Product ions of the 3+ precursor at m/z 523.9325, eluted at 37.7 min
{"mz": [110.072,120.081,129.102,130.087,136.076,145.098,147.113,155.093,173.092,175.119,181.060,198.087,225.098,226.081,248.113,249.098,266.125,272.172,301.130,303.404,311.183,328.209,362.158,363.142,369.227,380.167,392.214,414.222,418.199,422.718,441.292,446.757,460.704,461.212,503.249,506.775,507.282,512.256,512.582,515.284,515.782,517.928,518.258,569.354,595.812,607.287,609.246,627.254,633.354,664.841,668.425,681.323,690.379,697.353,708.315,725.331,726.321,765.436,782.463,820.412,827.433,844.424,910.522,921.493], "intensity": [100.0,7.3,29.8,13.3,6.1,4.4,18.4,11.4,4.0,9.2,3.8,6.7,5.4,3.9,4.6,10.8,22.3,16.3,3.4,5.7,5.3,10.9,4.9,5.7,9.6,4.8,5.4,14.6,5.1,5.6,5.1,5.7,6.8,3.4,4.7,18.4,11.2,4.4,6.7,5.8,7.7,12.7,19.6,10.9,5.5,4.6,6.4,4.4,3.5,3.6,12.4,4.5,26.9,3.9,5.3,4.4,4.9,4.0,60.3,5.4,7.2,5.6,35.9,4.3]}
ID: QNHYTVHGLQSGTK, highly likely, 90%
PTMs: none; Elemental formula: C67H104N22O22; Monoisotopic mass: 1568.7696 Da; Error: +3.9 ppm; Matched intensity: 45%; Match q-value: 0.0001; From protein: E3 ubiquitin-protein ligase Midline-1 (MID1, O15344); Residues: 445-458; Measured neutral mass: 1568.776 Da; Stretches of unproven order: Q1-H3, Y4-V6, L9-Q10, S11-T13
Assignments: 147.113 -> y1 | 392.214 -> y4 | 633.354 -> y6 | 690.379 -> y7 | 827.433 -> y8 | 414.222 -> y8(2+) | 595.812 -> y11(2+) | 380.167 -> b3 | 129.102 -> y1-18 | 130.087 -> y1-17 | 503.249 -> y5-17 | 225.098 -> b2-18 | 226.081 -> b2-17 | 362.158 -> b3-18 | 363.142 -> b3-17 | 627.254 -> b5-17 | 725.331 -> b6-18 | 726.321 -> b6-17 | 460.704 -> b8-17(2+) | 517.928 -> precursor-18(3+) | 518.258 -> precursor-17(3+) | 301.130 -> int. HY | 110.072 -> imm. H | 136.076 -> imm. Y

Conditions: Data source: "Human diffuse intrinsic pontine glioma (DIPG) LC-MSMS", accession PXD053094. The sample derives from Homo sapiens. Sample conditions: material: anti-Flag immunoprecipitate from whole-cell lysate; extract: Flag affinity pull-down, SDS-PAGE gel bands. Protease: trypsin. The instrument was Q Exactive HF, and the fragmentation method was HCD.